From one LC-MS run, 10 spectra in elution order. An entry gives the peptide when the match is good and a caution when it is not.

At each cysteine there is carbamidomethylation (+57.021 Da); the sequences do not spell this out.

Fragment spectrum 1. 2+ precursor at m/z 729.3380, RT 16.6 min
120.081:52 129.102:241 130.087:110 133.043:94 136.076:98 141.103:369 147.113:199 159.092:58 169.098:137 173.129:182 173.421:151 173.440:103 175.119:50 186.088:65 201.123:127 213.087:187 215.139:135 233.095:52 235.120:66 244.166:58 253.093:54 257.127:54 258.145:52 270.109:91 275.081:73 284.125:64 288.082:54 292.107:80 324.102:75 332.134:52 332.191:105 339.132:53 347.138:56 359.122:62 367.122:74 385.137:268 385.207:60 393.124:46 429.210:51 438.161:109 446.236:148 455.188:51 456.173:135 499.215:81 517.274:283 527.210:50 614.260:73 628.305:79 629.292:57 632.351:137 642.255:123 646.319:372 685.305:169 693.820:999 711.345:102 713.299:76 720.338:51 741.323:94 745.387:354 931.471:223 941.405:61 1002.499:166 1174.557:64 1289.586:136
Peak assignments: [(693.820, "y13++"), (646.319, "y6"), (141.103, "a2"), (745.387, "y7"), (517.274, "y5"), (385.137, "internal PN(deam)GD"), (129.102, "y1-H2O"), (931.471, "y8"), (147.113, "y1"), (213.087, "internal PN(deam)"), (685.305, "y13-NH3++"), (1002.499, "y9"), (446.236, "y4"), (169.098, "b2"), (1289.586, "y12"), (456.173, "b5"), (642.255, "internal PN(deam)GDAW"), (130.087, "y1-NH3"), (438.161, "b5-H2O"), (332.191, "y3"), (270.109, "internal PN(deam)G"), (499.215, "a6"), (628.305, "y6-H2O"), (713.299, "b7"), (186.088, "internal AN"), (1174.557, "y11"), (284.125, "b3"), (359.122, "internal N(deam)GDA"), (941.405, "b9"), (159.092, "Imm-W"), (629.292, "y6-NH3"), (288.082, "internal N(deam)GD"), (258.145, "y2-NH3"), (429.210, "y4-NH3"), (720.338, "prec-H2O++"), (527.210, "b6")]
Shortlist:
#1 APN(deam)GDAWVEANGQK	99%
Mods: deamidation on N3
Observed mass: 1456.661 Da

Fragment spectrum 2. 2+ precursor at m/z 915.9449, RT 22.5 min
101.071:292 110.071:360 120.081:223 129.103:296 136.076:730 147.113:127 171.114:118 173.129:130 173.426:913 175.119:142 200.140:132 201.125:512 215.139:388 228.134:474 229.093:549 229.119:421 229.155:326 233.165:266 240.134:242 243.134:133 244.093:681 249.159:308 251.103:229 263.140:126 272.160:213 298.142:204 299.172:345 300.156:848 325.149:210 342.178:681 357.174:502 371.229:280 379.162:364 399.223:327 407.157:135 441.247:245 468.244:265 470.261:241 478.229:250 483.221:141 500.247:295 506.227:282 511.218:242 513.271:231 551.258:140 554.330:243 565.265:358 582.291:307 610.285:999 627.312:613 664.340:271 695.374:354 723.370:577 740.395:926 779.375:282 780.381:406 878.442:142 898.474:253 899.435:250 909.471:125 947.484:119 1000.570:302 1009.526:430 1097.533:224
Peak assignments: [(136.076, "Imm-Y"), (244.093, "b3"), (379.162, "a4"), (129.103, "y1-H2O"), (101.071, "a2"), (506.227, "b5"), (478.229, "a5"), (1097.533, "y10"), (120.081, "Imm-F"), (878.442, "y16-H2O++"), (407.157, "b4"), (147.113, "y1"), (909.471, "y8")]
Shortlist:
#1 GADYVVESTGVFTDKDK	65%
#2 none of these	35%
Observed mass: 1829.875 Da

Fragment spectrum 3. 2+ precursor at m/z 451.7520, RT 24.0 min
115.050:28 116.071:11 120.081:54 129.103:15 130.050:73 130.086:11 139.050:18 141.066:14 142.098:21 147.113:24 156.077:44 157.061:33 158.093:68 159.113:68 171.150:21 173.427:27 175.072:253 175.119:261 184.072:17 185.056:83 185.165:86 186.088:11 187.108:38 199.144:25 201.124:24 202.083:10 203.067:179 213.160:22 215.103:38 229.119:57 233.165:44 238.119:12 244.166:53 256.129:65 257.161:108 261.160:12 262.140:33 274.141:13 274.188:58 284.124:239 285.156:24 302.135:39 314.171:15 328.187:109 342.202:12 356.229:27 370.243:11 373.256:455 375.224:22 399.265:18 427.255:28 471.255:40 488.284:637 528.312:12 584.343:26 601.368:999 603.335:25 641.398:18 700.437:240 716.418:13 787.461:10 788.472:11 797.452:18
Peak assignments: [(601.368, "y5"), (488.284, "y4"), (373.256, "y3"), (175.119, "y1"), (175.072, "a2"), (700.437, "y6"), (284.124, "b3-H2O"), (203.067, "b2"), (328.187, "internal VLD"), (257.161, "y2-NH3"), (185.165, "internal VL-CO"), (185.056, "b2-H2O"), (159.113, "internal SV-CO"), (158.093, "y1-NH3"), (274.188, "y2"), (229.119, "internal LD"), (471.255, "y4-NH3"), (302.135, "b3"), (187.108, "internal SV"), (215.103, "internal DV"), (427.255, "internal VLDV"), (356.229, "y3-NH3"), (584.343, "y5-NH3"), (199.144, "internal VV"), (201.124, "internal LD-CO"), (213.160, "internal VL"), (171.150, "internal VV-CO"), (314.171, "internal DVV"), (274.141, "a3"), (787.461, "y7")]
Shortlist:
#1 DSVLDVVR	99%
Mods: none
Observed mass: 901.489 Da

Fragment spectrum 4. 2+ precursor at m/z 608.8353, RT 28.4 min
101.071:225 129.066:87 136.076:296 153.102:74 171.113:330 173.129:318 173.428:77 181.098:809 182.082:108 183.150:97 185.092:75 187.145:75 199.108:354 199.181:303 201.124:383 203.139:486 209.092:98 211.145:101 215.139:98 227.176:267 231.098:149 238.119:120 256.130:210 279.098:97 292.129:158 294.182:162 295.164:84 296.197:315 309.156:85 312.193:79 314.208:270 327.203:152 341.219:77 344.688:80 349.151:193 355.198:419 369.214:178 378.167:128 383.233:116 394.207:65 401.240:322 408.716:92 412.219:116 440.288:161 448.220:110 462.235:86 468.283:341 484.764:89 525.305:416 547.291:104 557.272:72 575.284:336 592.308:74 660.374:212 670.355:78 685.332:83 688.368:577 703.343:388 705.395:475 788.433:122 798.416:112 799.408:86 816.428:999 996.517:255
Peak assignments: [(816.428, "b8"), (688.368, "b7"), (203.139, "y2"), (355.198, "internal PSAV"), (525.305, "b6"), (468.283, "b5"), (575.284, "internal PSAVGY"), (401.240, "y4"), (136.076, "Imm-Y"), (996.517, "b10-H2O"), (101.071, "Imm-Q"), (660.374, "a7"), (256.130, "internal PSA"), (349.151, "internal GYQ"), (369.214, "b4"), (294.182, "internal PTL-H2O"), (440.288, "a5"), (788.433, "a8"), (238.119, "internal PSA-H2O"), (412.219, "internal PSAVG"), (383.233, "y4-H2O"), (798.416, "b8-H2O"), (448.220, "internal VGYQ"), (211.145, "b2"), (183.150, "a2"), (799.408, "b8-NH3"), (312.193, "internal PTL"), (670.355, "b7-H2O"), (341.219, "a4")]
Shortlist:
#1 IPSAVGYQPTLA	99%
Mods: none
Observed mass: 1215.656 Da

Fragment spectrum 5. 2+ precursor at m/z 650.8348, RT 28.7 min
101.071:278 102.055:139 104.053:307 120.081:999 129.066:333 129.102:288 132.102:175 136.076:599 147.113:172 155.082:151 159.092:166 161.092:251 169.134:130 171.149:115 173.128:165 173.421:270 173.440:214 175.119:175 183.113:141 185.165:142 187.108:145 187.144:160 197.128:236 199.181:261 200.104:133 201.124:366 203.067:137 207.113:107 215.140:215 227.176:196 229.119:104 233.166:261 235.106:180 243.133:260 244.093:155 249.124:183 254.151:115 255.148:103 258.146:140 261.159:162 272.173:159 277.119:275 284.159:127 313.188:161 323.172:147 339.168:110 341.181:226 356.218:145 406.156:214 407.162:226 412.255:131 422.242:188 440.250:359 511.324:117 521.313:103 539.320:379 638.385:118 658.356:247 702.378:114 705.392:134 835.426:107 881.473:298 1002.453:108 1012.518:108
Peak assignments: [(539.320, "b6"), (440.250, "b5"), (104.053, "Imm-M"), (881.473, "b10"), (161.092, "y2"), (341.181, "b4"), (422.242, "b5-H2O"), (313.188, "a4"), (244.093, "internal ADG"), (323.172, "b4-H2O"), (187.108, "b2"), (200.104, "y3-H2O"), (412.255, "a5"), (638.385, "b7"), (511.324, "a6"), (254.151, "internal GPV"), (1012.518, "b11"), (521.313, "b6-H2O")]
Shortlist:
#1 VSGPVVVADGMAGAA	99%
Mods: none
Organism: Arabidopsis thaliana
Observed mass: 1299.655 Da

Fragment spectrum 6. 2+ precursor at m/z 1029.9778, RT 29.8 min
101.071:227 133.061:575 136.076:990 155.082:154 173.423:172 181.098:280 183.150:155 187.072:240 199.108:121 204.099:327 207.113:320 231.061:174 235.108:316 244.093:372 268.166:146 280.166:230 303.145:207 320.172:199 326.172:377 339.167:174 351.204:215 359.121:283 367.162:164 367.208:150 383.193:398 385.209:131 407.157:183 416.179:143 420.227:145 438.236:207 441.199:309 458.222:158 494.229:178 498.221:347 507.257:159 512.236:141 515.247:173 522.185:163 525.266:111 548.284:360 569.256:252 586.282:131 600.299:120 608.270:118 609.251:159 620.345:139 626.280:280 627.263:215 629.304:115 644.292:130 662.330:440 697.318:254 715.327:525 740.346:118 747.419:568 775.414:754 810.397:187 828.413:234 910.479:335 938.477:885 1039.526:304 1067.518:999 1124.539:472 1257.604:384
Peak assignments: [(1067.518, "b8"), (136.076, "Imm-Y"), (938.477, "b7"), (775.414, "b6"), (133.061, "y1"), (747.419, "a6"), (1124.539, "b9"), (662.330, "b5"), (383.193, "internal GPLD"), (326.172, "internal PLD"), (548.284, "b4"), (910.479, "a7"), (204.099, "y2"), (441.199, "internal PLDD"), (1039.526, "a8"), (359.121, "internal DDQ"), (569.256, "internal PLDDQ"), (187.072, "y2-NH3"), (101.071, "Imm-Q"), (303.145, "b2-NH3"), (320.172, "b2"), (407.157, "internal DQY"), (367.162, "y3"), (522.185, "internal DDQY"), (268.166, "internal GPL")]
Shortlist:
#1 YRVENLYEGPLDDQYAN	99%
Mods: none
Organism: Arabidopsis thaliana
Observed mass: 2057.941 Da

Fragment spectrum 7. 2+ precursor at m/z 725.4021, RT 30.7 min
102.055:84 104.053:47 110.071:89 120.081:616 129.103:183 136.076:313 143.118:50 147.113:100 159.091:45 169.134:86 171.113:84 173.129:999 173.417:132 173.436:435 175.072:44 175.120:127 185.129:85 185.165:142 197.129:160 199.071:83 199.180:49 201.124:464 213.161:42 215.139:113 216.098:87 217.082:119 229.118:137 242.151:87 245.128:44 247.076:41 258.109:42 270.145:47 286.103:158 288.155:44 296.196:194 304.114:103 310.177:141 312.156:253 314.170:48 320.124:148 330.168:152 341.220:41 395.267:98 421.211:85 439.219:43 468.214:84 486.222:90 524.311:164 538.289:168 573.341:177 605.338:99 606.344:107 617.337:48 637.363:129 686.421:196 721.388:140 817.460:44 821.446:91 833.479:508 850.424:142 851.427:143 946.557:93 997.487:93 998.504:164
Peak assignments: [(173.129, "a2"), (833.479, "y7"), (201.124, "b2"), (136.076, "Imm-Y"), (312.156, "internal SEL-H2O"), (296.196, "internal PVV"), (129.103, "y1-H2O"), (538.289, "y4"), (524.311, "internal PVVVE"), (286.103, "internal SSE-H2O"), (330.168, "internal SEL"), (310.177, "y2"), (637.363, "y5"), (304.114, "internal SSE"), (147.113, "y1"), (395.267, "internal PVVV"), (946.557, "y8"), (486.222, "b5-H2O"), (421.211, "y3-H2O"), (102.055, "Imm-E"), (270.145, "b3-H2O"), (288.155, "b3"), (439.219, "y3")]
Shortlist:
#1 SLSSELPVVVEYK	90%
Mods: none
Observed mass: 1448.790 Da

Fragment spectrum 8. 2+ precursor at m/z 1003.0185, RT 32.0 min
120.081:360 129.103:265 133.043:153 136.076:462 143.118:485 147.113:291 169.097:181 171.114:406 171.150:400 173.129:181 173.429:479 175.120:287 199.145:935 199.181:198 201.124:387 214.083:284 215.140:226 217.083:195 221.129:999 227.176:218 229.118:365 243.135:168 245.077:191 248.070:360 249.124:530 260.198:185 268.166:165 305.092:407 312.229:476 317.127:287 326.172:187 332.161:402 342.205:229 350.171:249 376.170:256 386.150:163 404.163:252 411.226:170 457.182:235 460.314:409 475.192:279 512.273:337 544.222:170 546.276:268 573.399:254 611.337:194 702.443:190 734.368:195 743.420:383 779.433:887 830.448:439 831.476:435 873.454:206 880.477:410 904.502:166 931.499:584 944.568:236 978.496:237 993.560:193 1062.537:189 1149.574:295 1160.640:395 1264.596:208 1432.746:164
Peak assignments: [(199.145, "b2"), (931.499, "y9"), (312.229, "b3"), (830.448, "y8"), (171.150, "a2"), (743.420, "y7"), (1149.574, "y11"), (175.120, "y1"), (342.205, "internal ILD"), (1264.596, "y12"), (1062.537, "y10")]
Shortlist:
#1 VVILDEADSMTSGAQQALR via the M+1 peak	90%
Mods: none
Organism: Arabidopsis thaliana
Observed mass: 2004.022 Da (M+1 peak)

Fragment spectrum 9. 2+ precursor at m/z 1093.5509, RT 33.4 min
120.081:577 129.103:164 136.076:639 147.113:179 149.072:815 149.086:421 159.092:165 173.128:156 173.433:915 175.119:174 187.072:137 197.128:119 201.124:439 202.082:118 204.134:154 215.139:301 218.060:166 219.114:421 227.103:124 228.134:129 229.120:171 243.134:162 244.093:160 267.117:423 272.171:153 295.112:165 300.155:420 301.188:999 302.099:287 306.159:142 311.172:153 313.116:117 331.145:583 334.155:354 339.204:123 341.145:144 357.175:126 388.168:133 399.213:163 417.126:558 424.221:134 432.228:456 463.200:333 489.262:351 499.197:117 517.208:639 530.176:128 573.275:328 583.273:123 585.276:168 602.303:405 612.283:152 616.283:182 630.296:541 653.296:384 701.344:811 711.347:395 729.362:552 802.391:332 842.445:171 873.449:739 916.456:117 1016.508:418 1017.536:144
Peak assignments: [(301.188, "y3"), (873.449, "y9"), (517.208, "b5"), (331.145, "b3"), (729.362, "b7"), (630.296, "b6"), (432.228, "y4"), (300.155, "internal LGE"), (711.347, "b7-H2O"), (573.275, "internal PGSSIM"), (147.113, "y1"), (842.445, "b8"), (218.060, "b2"), (129.103, "y1-H2O"), (204.134, "y2"), (612.283, "b6-H2O"), (341.145, "internal PEN"), (388.168, "b4"), (228.134, "internal GLG"), (357.175, "internal GLGE"), (499.197, "b5-H2O")]
Shortlist:
#1 CGLGELVLPENEPGSSIMPGK via the M+2 peak	90%
Mods: only the fixed ones
Observed mass: 2185.087 Da (M+2 peak)

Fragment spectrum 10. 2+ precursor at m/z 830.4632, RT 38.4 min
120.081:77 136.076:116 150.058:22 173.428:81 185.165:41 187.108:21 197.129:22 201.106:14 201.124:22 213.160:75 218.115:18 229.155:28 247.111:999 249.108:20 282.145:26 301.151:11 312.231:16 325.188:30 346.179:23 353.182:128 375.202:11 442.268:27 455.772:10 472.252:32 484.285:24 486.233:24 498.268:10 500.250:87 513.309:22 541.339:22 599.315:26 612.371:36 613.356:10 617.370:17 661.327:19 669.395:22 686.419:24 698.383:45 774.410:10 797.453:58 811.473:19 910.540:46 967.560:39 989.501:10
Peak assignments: [(247.111, "y2"), (136.076, "Imm-Y"), (213.160, "b2"), (797.453, "b9"), (910.540, "b10"), (185.165, "a2"), (967.560, "b11"), (612.371, "b7"), (346.179, "y3"), (150.058, "y1"), (669.395, "b8"), (197.129, "internal VP"), (541.339, "b6"), (201.124, "internal VT"), (312.231, "b3"), (301.151, "internal TGAA")]
Shortlist:
#1 VLVTGAAGQIGYALVPM	99%
Mods: none
Observed mass: 1658.912 Da

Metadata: The sample originates from Arabidopsis thaliana. RNA polymerase V was affinity purified from an Arabidopsis thaliana T87 cell line stably expressing FLAG-tagged NRPE1 and analysed by LC-MS/MS to confirm its subunit composition, supporting a cryo-EM structure of the Pol V elongation complex bound to KTF1. A single run was acquired. Anti-FLAG affinity purification of Pol V from T87 cells, anion exchange, filter-aided urea/IAA processing, trypsin digestion; C18 nanoLC 60 min gradient, Q Exactive data-dependent top 10 HCD. Conditions of this sample: strain: T87 cell line; material: cultured cells; genotype: stably expressing 3xFLAG-10xHis-NRPE1 and GFP; extract: anti-FLAG affinity purified Pol V complex; medium: JPL3 medium. Digestion of the proteins employed trypsin. Fragmentation was carried out by HCD, with Q Exactive as the instrument.